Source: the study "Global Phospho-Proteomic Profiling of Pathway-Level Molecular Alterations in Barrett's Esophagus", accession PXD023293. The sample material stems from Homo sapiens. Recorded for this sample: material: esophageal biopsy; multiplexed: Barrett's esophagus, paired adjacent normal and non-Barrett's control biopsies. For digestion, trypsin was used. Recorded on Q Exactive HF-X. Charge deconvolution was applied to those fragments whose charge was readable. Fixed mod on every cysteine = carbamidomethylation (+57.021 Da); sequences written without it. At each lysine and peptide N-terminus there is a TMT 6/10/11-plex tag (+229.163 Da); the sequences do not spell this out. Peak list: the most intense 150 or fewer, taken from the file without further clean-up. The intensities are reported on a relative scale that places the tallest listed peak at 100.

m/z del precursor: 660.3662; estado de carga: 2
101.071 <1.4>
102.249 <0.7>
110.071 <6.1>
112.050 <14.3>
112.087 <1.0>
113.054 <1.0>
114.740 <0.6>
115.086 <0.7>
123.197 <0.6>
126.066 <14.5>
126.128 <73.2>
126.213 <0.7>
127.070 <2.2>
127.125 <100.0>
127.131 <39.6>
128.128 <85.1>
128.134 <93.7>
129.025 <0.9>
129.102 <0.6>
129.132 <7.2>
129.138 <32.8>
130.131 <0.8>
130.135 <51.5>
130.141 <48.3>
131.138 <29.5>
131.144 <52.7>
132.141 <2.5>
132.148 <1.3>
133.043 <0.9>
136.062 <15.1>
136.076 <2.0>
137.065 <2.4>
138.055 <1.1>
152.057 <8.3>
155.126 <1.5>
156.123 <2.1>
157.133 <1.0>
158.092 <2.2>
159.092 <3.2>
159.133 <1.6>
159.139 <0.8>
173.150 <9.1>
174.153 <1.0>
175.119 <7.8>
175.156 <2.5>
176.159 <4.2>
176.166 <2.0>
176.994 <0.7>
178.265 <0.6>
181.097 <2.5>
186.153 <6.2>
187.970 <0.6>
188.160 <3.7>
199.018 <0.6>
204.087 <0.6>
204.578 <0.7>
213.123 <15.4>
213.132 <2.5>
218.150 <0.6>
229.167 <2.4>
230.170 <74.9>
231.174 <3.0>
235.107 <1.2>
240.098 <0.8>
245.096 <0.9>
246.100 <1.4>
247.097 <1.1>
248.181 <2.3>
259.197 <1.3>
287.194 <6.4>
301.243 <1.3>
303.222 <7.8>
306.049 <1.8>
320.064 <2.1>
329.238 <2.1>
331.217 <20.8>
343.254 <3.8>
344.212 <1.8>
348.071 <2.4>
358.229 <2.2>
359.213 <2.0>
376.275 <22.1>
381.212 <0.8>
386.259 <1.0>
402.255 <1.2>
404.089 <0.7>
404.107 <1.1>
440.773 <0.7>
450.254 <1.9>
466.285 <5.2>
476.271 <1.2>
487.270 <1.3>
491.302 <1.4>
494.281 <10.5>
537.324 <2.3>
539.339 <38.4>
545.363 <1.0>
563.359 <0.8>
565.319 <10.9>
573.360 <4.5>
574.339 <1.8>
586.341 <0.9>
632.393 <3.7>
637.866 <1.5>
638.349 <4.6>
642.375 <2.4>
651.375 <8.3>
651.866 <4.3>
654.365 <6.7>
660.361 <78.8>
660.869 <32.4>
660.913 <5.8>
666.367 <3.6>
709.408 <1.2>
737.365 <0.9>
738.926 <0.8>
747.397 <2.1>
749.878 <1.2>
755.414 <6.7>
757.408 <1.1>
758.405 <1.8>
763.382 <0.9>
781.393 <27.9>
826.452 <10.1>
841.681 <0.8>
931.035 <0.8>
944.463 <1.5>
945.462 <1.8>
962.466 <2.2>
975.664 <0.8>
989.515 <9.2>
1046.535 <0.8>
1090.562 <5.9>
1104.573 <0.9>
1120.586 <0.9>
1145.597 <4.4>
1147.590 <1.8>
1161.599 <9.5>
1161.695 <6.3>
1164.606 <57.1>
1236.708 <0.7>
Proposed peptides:
1. TYATDYK - 99%
Mods: only the fixed ones
Molecular formula: C55[13C]8H96N10[15N]2O18
Precursor mass error: +0.3 ppm
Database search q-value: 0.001
Source protein: Neutral amino acid transporter A (SLC1A4, P43007)
Position in protein: 190-196
Species: Homo sapiens
Order not fixed by the main ion series: none
Peak annotations:
m/z 126.128: reporter ion
m/z 127.125: reporter ion
m/z 127.131: reporter ion
m/z 128.128: reporter ion
m/z 128.134: reporter ion
m/z 129.132: reporter ion
m/z 129.138: reporter ion
m/z 130.131: reporter ion
m/z 130.135: reporter ion
m/z 130.141: reporter ion
m/z 131.138: reporter ion
m/z 131.144: reporter ion
m/z 132.141: reporter ion 13C
m/z 132.148: reporter ion 13C
m/z 136.076: Y immonium
m/z 230.170: cleaved tag
m/z 231.174: cleaved tag 13C
m/z 303.222: a(1)
m/z 331.217: b(1)
m/z 376.275: y(1)
m/z 466.285: a(2)
m/z 476.271: b(2)-H2O
m/z 494.281: b(2)
m/z 537.324: a(3)
m/z 539.339: y(2)
m/z 565.319: b(3)
m/z 654.365: y(3)
m/z 666.367: b(4)
m/z 755.414: y(4)
m/z 763.382: b(5)-H2O
m/z 781.393: b(5)
m/z 826.452: y(5)
m/z 944.463: b(6)
m/z 989.515: y(6)